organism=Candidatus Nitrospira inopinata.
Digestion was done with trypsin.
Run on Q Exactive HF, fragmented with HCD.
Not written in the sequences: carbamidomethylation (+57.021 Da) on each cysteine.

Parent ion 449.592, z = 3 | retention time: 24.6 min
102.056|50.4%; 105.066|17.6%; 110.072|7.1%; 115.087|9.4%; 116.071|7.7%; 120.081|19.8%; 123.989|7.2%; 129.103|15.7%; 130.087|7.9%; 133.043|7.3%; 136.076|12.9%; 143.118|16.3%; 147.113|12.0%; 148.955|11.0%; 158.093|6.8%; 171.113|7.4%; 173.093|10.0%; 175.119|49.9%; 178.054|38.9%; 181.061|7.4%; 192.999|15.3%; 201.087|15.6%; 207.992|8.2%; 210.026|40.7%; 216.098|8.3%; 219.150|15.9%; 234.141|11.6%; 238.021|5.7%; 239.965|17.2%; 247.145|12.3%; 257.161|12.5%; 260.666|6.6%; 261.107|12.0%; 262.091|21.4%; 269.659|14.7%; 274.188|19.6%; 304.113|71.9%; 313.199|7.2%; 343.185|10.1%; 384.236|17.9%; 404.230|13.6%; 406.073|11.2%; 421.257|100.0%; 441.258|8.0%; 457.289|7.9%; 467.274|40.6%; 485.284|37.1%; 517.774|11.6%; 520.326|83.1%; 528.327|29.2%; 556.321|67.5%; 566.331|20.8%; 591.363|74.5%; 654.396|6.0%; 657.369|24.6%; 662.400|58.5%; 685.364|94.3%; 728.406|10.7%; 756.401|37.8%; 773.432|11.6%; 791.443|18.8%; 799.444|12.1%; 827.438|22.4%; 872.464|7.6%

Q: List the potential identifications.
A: {"RGVATAEAAVFVR": "near certain"}

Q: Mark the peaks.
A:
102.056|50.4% E immonium; 105.066|17.6% unknown; 110.072|7.1% unknown; 115.087|9.4% unknown; 116.071|7.7% unknown; 120.081|19.8% F immonium; 123.989|7.2% unknown; 129.103|15.7% unknown; 130.087|7.9% unknown; 133.043|7.3% unknown; 136.076|12.9% unknown; 143.118|16.3% internal VA-CO; 147.113|12.0% unknown; 148.955|11.0% unknown; 158.093|6.8% y(1)-NH3; 171.113|7.4% internal VA; 173.093|10.0% internal AT; 175.119|49.9% y(1); 178.054|38.9% unknown; 181.061|7.4% unknown; 192.999|15.3% unknown; 201.087|15.6% internal AE; 207.992|8.2% unknown; 210.026|40.7% unknown; 216.098|8.3% unknown; 219.150|15.9% internal VF-CO; 234.141|11.6% b(5)-H2O++; 238.021|5.7% unknown; 239.965|17.2% unknown; 247.145|12.3% internal VF; 257.161|12.5% y(2)-NH3; 260.666|6.6% y(4)++; 261.107|12.0% unknown; 262.091|21.4% unknown; 269.659|14.7% b(6)-H2O++; 274.188|19.6% y(2); 304.113|71.9% unknown; 313.199|7.2% b(3); 343.185|10.1% b(7)++; 384.236|17.9% b(4); 404.230|13.6% y(3)-NH3; 406.073|11.2% unknown; 421.257|100.0% y(3); 441.258|8.0% unknown; 457.289|7.9% a(5); 467.274|40.6% b(5)-H2O; 485.284|37.1% b(5); 517.774|11.6% unknown; 520.326|83.1% y(4); 528.327|29.2% a(6); 556.321|67.5% b(6); 566.331|20.8% unknown; 591.363|74.5% y(5); 654.396|6.0% unknown; 657.369|24.6% a(7); 662.400|58.5% y(6); 685.364|94.3% b(7); 728.406|10.7% a(8); 756.401|37.8% b(8); 773.432|11.6% y(7)-H2O; 791.443|18.8% y(7); 799.444|12.1% a(9); 827.438|22.4% b(9); 872.464|7.6% unknown

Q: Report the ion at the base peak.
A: The peak at m/z 421.257 is assigned to y(3), which represents the last 3 residues (FVR), charge 1+.

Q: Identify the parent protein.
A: Probable cytosol aminopeptidase (pepA, A0A0S4KS88), residues 179 to 191.

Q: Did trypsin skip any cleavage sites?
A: Cleavage was missed after R1, for a total of 1.